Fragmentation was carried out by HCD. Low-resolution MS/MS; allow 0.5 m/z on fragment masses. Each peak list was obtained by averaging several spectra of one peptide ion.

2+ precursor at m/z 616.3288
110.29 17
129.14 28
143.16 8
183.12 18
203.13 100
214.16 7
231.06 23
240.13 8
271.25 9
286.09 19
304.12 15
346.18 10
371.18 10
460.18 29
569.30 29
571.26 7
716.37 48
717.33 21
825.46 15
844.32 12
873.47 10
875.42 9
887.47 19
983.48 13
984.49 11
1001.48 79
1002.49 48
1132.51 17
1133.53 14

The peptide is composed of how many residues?
11 residues long.

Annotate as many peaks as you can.
203.13 [a2]; 1001.48 [y9]; 716.37 [y6]; 1002.49 [y9+i]; 569.30 [y5]; 129.14 [y1-H2O]; 231.06 [b2]; 717.33 [y6+i]; 1132.51 [y10]; 1133.53 [y10+i]; 983.48 [y9-H2O]; 346.18 [b3]; 214.16 [b2-NH3]

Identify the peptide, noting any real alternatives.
{"VMDGLFTLAHK": "near certain"}

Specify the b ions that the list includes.
b2 and b3.